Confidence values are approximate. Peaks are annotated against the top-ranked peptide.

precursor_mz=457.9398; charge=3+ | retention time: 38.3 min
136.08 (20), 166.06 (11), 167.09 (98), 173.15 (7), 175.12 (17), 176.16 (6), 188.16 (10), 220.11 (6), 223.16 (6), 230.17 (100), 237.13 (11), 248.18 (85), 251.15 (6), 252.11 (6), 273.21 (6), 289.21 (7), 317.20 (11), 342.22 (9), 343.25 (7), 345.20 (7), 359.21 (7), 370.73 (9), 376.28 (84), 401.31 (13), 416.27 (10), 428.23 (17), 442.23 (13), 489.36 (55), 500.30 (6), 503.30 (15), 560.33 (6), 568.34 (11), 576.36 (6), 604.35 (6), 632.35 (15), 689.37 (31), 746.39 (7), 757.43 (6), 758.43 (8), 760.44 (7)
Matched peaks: 230.17 -> tag ion, 376.28 -> y1, 489.36 -> y2, 689.37 -> b5, 503.30 -> b3, 632.35 -> b4, 442.23 -> b6++, 317.20 -> b1, 416.27 -> b2, 370.73 -> y4++, 342.22 -> y3++, 289.21 -> a1, 604.35 -> a4
Best hit: (+229.16)-SVSEGH(+57.02)LK(+229.16)
Probability correct: 0.90
Precursor error: +3.8 ppm; Share of listed intensity explained: 47%; Source protein: Glial fibrillary acidic protein (Gfap, P03995); Location: 395-402; Observed mass: 1370.798 Da

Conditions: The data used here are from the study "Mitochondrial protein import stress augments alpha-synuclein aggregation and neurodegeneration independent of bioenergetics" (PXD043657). Source species: Mus musculus. Digestion: trypsin. The instrument used was Orbitrap Fusion Lumos.